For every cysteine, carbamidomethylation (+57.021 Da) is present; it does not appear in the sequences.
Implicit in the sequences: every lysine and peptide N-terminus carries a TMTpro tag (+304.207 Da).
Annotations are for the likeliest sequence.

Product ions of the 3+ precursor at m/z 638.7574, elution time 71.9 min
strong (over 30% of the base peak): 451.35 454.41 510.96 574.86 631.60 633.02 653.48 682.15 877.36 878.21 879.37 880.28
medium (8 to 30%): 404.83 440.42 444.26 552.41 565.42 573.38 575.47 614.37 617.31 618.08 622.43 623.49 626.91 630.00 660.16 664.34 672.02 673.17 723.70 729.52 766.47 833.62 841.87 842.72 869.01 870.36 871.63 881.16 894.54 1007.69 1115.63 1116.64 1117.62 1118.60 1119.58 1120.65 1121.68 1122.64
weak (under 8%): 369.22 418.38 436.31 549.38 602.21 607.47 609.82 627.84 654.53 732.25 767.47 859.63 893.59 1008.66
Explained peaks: 574.86 [b5^2], 510.96 [b4^2], 454.41 [b3^2], 631.60 [b6^2], 653.48 [y3], 451.35 [y1], 682.15 [b7^2], 633.02 [precursor-18^3], 552.41 [y2], 766.47 [y4], 894.54 [y5], 1007.69 [y6], 404.83 [b2^2], 723.70 [b8-18^2], 622.43 [b6-18^2], 767.47 [y4 iso1], 654.53 [y3 iso1], 1008.66 [y6 iso1], 369.22 [b1^2]
First choice: KAVIQLTTK
Confidence: almost certain, 99%
Elemental formula: C69[13C]21H159N15[15N]6O22
Matched intensity: 38%
Bond coverage: 8 of 8
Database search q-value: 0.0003
Measured neutral mass: 1913.250 Da
Residues whose order the peaks leave open: none

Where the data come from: Derived from Rattus norvegicus. Trypsin digestion, TMTpro 16-plex labelling, high pH reversed-phase fractionation (20 fractions), optional TiO2/FeNTA phosphopeptide enrichment, nano-LC-MS/MS on Orbitrap Fusion Lumos. Sample conditions: material: neurointermediate lobe of pituitary; strain: Sprague Dawley; fraction: 12. The peptides come from proteins digested with trypsin. Instrument: Orbitrap Fusion Lumos (fragmentation by CID). MS2 resolution: low (0.5 m/z tolerance).